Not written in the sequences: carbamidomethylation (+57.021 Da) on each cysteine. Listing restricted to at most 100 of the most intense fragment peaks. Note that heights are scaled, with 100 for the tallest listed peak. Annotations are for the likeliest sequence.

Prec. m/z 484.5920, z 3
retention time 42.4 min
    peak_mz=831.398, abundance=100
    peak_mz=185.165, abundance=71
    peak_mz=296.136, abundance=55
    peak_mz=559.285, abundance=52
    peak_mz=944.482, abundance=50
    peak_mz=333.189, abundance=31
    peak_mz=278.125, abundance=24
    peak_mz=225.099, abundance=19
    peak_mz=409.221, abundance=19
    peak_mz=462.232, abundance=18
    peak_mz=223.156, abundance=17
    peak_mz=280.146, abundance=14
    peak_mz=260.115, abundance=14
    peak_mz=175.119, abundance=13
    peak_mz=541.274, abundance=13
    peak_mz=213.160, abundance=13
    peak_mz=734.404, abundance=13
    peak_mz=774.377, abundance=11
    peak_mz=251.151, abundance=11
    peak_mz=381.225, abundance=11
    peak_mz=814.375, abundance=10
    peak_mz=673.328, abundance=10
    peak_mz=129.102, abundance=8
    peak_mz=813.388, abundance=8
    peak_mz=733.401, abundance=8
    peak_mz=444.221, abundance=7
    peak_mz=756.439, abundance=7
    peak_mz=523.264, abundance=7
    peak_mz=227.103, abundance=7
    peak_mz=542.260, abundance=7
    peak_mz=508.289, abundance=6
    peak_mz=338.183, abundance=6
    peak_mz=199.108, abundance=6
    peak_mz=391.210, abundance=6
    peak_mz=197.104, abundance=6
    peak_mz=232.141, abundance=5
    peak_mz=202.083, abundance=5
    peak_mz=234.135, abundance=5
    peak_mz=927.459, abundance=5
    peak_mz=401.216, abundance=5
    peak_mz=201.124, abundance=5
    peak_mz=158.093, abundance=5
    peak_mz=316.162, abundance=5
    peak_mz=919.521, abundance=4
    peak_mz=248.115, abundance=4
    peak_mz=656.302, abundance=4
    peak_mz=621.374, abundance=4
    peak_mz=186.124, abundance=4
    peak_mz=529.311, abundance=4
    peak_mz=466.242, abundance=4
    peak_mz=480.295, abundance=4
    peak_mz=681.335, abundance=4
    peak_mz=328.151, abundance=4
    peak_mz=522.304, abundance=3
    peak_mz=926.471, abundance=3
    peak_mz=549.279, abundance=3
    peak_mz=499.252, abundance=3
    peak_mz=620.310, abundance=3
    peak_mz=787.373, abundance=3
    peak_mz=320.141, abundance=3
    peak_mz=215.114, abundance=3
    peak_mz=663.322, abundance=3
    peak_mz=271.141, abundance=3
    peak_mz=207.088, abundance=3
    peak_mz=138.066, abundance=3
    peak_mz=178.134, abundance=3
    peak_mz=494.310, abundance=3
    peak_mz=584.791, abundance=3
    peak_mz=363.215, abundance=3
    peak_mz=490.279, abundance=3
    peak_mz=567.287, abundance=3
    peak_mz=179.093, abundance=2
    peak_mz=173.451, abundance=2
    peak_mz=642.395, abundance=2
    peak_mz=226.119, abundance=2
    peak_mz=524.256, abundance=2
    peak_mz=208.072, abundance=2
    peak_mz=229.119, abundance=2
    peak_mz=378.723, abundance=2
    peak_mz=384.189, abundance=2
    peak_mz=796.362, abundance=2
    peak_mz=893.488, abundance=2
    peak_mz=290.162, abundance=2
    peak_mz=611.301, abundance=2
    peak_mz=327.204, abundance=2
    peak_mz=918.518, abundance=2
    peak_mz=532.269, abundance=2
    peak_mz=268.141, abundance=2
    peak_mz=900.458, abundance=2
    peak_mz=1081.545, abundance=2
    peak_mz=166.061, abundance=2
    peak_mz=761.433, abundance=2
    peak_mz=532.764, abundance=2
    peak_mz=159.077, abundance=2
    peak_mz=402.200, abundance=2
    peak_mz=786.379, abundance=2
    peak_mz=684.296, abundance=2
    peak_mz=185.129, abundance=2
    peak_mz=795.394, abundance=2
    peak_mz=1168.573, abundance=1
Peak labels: 175.12 [y1], 232.14 [y2], 333.19 [y3], 462.23 [y4], 559.29 [y5], 280.15 [y5^2], 673.33 [y6], 774.38 [y7], 831.40 [y8], 944.48 [y9], 1081.55 [y10], 541.27 [y10^2], 1168.57 [y11], 584.79 [y11^2], 620.31 [y12^2], 213.16 [b2], 508.29 [b5], 621.37 [b6], 893.49 [b9], 158.09 [y1-NH3], 215.11 [y2-NH3], 316.16 [y3-NH3], 444.22 [y4-H2O], 542.26 [y5-NH3], 271.14 [y5-H2O^2], 656.30 [y6-NH3], 813.39 [y8-H2O], 814.38 [y8-NH3], 926.47 [y9-H2O], 927.46 [y9-NH3], 532.27 [y10-H2O^2], 532.76 [y10-NH3^2], 611.30 [y12-H2O^2], 490.28 [b5-H2O], 761.43 [b8-H2O], 185.17 [a2], 480.30 [a5], 159.08 [AS internal], 185.13 [IA internal], 197.10 [SH-CO internal], 199.11 [PE-CO internal], 207.09 [SH-H2O internal], 223.16 [HI-CO internal], 225.10 [SH internal], 227.10 [PE internal], 251.15 [HI internal], 278.13 [ASH-H2O internal], 296.14 [ASH internal], 328.15 [PET internal], 338.18 [SHI internal], 409.22 [IASH internal]
Possible sequences:
1. VIASHIGTNPETGR | 99%
Mass error: +0.9 ppm
Explained intensity: 78%
Bond coverage: 12 of 13
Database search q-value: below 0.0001
From protein: 3-oxoacid CoA-transferase, A subunit (ctfA, D5RCS0)
Protein positions: 73-86
Organism: Fusobacterium nucleatum
Observed mass: 1450.754 Da
Residues the ladder does not order: V1-I2
Likely interfering peptide: LVNLKPER, charge 2, m/z 484.80; its peaks: 327.20 [b3], 401.22 [y3], 529.31 [y4], 642.40 [y5], 756.44 [y6]

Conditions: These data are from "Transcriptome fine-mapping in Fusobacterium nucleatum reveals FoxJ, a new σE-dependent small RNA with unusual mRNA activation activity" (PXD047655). Organism: Fusobacterium nucleatum subsp. nucleatum ATCC 23726. Sample conditions: strain: ATCC 23726; material: cells; genome: NZ_CP028109.1. Protein cleavage by trypsin. Acquisition details: instrument Orbitrap Fusion, fragmentation HCD.